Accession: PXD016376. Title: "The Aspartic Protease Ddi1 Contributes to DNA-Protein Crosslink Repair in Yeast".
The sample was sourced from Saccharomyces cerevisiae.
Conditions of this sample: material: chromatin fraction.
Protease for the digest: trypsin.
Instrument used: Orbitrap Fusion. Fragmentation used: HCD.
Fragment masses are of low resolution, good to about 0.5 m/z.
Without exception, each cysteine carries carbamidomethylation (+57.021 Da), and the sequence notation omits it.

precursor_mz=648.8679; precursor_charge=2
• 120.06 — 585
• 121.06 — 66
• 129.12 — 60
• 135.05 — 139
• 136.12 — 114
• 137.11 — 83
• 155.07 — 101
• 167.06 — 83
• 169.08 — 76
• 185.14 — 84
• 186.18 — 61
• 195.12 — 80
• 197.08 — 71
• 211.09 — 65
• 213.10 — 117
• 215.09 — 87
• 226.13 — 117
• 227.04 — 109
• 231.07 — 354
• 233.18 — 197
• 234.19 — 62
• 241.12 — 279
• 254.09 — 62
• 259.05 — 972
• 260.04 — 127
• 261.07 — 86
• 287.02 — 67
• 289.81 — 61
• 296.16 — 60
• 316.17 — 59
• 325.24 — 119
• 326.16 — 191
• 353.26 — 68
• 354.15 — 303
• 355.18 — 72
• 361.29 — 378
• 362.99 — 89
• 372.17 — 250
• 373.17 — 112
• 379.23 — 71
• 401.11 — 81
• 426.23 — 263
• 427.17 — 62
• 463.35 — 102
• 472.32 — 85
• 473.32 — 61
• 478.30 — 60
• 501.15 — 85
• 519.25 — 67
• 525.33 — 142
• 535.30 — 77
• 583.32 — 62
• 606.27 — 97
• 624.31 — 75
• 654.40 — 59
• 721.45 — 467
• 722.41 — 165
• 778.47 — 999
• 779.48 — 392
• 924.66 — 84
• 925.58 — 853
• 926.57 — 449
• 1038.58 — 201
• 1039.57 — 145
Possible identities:
  EEIFGPVVTVAK[+8.0142] | 99%
Elemental formula: C54[13C]6H97N11[15N]2O18
Theoretical neutral mass: 1295.7217 Da
Error: -0.3 ppm
Intensity explained: 71%
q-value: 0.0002
Species: Saccharomyces cerevisiae
Neutral mass: 1295.721 Da
Residues whose order the peaks leave open: none
Peak assignments: 778.47 = y8, 259.05 = b2, 925.58 = y9, 120.06 = immonium F, 721.45 = y7, 926.57 = y9 isotope, 779.48 = y8 isotope, 361.29 = y7^2, 231.07 = a2, 354.15 = b3-H2O, 241.12 = b2-H2O, 426.23 = y4, 372.17 = b3, 1038.58 = y10, 722.41 = y7 isotope, 1039.57 = y10 isotope, 525.33 = y5, 325.24 = y3, 226.13 = y2, 463.35 = y9^2, 155.07 = y1, 501.15 = b4-H2O, 624.31 = y6, 355.18 = b3-H2O isotope, 519.25 = b4, 427.17 = y4 isotope